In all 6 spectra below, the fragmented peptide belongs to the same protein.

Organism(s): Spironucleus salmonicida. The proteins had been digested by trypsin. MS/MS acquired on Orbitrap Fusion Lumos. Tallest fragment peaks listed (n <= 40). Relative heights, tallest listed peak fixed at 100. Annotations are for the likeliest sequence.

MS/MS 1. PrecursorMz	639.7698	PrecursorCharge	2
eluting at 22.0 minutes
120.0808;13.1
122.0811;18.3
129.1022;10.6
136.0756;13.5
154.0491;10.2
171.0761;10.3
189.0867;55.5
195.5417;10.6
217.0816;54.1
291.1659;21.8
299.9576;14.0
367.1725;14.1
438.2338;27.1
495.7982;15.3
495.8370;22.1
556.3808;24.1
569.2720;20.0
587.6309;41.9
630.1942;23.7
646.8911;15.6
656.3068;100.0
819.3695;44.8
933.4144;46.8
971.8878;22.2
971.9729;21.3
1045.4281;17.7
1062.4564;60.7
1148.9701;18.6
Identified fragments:
y6	656.3068
y9	1062.4564
a2	189.0867
b2	217.0816
y8	933.4144
y7	819.3695
y4	438.2338
y3	291.1659
y5	569.2720
y9-NH3	1045.4281
Imm-Y	136.0756
Imm-F	120.0808
y1-H2O	129.1022
Candidates, best first:
1) SEENYSMFSGK 99%

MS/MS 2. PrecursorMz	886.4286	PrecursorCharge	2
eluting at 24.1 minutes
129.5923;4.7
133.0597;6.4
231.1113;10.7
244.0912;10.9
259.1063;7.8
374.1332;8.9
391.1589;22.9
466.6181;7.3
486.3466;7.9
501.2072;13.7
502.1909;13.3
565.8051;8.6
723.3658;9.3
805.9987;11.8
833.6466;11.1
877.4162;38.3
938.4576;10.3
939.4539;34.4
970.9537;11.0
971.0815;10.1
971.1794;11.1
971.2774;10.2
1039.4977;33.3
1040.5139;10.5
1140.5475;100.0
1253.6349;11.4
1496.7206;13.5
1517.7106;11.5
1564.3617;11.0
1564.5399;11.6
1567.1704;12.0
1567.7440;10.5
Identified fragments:
y10	1140.5475
prec-H2O++	877.4162
y9	1039.4977
b3	391.1589
b4-H2O	501.2072
y13	1496.7206
b4-NH3	502.1909
y11	1253.6349
int DQ	244.0912
y8	938.4576
y6	723.3658
b3-NH3	374.1332
b2-NH3	259.1063
Candidates, best first:
1) QFDQITTSQAEQFTK 99%

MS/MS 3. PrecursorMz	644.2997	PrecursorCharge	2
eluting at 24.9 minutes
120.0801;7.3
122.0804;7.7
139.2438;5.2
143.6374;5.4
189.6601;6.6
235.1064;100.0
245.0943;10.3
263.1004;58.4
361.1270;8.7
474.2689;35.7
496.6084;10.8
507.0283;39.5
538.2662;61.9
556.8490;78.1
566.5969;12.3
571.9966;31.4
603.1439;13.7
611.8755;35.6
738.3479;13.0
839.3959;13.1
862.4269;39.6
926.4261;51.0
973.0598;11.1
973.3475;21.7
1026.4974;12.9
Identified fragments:
a2	235.1064
y4	538.2662
b2	263.1004
y8	926.4261
y8-CH4SO	862.4269
y4-CH4SO	474.2689
y7	839.3959
y6	738.3479
b2-H2O	245.0943
Imm-F	120.0801
Candidates, best first:
1) DFVSTAEPM(ox)FK 99%

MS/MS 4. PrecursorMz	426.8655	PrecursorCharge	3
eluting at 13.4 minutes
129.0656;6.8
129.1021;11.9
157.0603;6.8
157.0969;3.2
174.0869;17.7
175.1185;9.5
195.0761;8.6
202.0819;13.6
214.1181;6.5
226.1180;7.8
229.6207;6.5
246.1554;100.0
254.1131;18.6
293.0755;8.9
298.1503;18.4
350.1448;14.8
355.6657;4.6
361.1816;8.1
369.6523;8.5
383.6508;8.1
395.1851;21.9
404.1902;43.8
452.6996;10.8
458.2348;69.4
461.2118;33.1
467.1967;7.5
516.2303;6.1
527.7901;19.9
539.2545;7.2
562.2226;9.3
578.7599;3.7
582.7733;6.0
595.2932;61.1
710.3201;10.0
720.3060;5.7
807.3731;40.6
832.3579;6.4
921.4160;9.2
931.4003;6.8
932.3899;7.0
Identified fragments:
y2	246.1554
y4	458.2348
y5	595.2932
y7++	404.1902
y7	807.3731
y8++	461.2118
y7-H2O++	395.1851
y5++	298.1503
a2	174.0869
int PDH	350.1448
b2	202.0819
int GV-CO	129.1021
y8-NH3++	452.6996
y6	710.3201
y1	175.1185
int PDHPD	562.2226
y8	921.4160
y3	361.1816
y10++	539.2545
int VN	214.1181
y4++	229.6207
y11++	582.7733
y6++	355.6657
int GV	157.0969
Candidates, best first:
1) NSGVNPDHPDAR 99%

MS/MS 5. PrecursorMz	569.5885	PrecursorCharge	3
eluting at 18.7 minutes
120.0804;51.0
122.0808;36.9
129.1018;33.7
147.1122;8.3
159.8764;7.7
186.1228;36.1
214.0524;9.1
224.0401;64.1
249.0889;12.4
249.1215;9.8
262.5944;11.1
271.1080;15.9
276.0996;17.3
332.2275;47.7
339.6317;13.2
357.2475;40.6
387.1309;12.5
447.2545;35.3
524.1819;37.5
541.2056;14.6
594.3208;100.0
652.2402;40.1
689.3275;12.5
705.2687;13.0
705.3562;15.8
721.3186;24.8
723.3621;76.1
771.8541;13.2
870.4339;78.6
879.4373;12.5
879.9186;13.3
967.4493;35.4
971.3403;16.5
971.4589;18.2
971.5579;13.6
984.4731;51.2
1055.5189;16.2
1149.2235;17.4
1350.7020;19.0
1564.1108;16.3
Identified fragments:
y5	594.3208
y7	870.4339
y6	723.3621
y8	984.4731
Imm-F	120.0804
y3	332.2275
b5	652.2402
b4	524.1819
int GK	186.1228
y8-NH3	967.4493
y4	447.2545
y1-H2O	129.1018
y12-NH3++	721.3186
int M(ox)Q	276.0996
y9	1055.5189
y6-H2O	705.3562
b6-H2O	705.2687
b2	249.0889
y1	147.1122
Candidates, best first:
1) TM(ox)QM(ox)QANFEFDGKK 99%

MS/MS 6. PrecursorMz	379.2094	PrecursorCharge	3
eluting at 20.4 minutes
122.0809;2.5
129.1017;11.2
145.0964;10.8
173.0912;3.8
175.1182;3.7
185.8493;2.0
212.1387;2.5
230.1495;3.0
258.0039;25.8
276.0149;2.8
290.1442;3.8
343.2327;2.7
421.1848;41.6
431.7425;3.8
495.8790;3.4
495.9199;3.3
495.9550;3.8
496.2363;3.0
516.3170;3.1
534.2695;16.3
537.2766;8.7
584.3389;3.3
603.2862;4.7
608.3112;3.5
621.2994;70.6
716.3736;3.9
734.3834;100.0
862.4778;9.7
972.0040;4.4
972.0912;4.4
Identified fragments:
y6	734.3834
y5	621.2994
y3	421.1848
y4	534.2695
a2	145.0964
y7	862.4778
y5-H2O	603.2862
y6-H2O	716.3736
y2	290.1442
b2	173.0912
y7++	431.7425
y1	175.1182
b6-H2O	584.3389
int TK	230.1495
int TKL	343.2327
int TK-H2O	212.1387
Candidates, best first:
1) TATKLSIMDR 99%

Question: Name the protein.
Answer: Pyruvate-flavodoxin oxidoreductase 2 (SS50377_18347, K7R5F6).

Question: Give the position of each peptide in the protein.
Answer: NSGVNPDHPDAR (202-213), TATKLSIMDR (314-323), DFVSTAEPMFK (326-336), TMQMQANFEFDGKK (445-458), QFDQITTSQAEQFTK (657-671), SEENYSMFSGK (1130-1140).

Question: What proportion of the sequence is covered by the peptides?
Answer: 6% coverage, from 73 of 1164 residues.